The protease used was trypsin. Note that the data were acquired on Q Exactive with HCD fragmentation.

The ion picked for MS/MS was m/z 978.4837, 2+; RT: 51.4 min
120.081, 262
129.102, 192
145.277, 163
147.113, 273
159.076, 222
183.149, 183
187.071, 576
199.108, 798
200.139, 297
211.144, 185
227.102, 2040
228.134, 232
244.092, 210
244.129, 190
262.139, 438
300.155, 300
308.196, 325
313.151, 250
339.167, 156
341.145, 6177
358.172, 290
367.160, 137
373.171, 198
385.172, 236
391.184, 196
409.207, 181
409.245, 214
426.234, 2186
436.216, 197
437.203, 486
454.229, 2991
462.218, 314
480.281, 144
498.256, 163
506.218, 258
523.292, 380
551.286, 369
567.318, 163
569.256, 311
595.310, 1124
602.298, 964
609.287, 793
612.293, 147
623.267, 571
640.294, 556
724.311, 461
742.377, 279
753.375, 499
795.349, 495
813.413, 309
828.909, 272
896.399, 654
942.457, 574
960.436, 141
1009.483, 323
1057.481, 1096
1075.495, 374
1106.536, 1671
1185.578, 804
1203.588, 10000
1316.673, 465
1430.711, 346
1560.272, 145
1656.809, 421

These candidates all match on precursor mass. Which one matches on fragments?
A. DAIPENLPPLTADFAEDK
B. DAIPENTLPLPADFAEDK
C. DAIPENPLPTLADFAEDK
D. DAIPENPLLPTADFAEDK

DAIPENLPPLTADFAEDK, choice A. Counting the matched b and y ions gives 20 for A, 14 for B, 16 for C and 16 for D.

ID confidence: 99%
Fragment assignments: 147.11 -> y1 +K, 262.14 -> y2 +D, 391.18 -> y3 +E, 462.22 -> y4 +A, 609.29 -> y5 +F, 724.31 -> y6 +D, 795.35 -> y7 +A, 896.40 -> y8 +T, 1009.48 -> y9 +L, 1106.54 -> y10 +P, 1203.59 -> y11 +P, 602.30 -> y11++, 1316.67 -> y12 +L, 1430.71 -> y13 +N, 1656.81 -> y15 +PE, 828.91 -> y15++, 187.07 -> b2 +DA, 300.16 -> b3 +I, 640.29 -> b6 +PEN, 753.38 -> b7 +L, 129.10 -> y1-H2O, 244.13 -> y2-H2O, 373.17 -> y3-H2O, 1185.58 -> y11-H2O, 623.27 -> b6-NH3, 159.08 -> a2, 183.15 -> int(IP-CO), 199.11 -> int(PE-CO), 200.14 -> int(NL-CO), 211.14 -> int(IP), 227.10 -> int(PE), 228.13 -> int(NL), 244.09 -> int(EN), 308.20 -> int(LPP), 341.15 -> int(PEN), 409.25 -> int(PPLT), 454.23 -> int(IPEN), 480.28 -> int(PPLTA), 498.26 -> int(PLTAD), 551.29 -> int(PENLP), 595.31 -> int(PPLTAD), 120.08 -> immonium F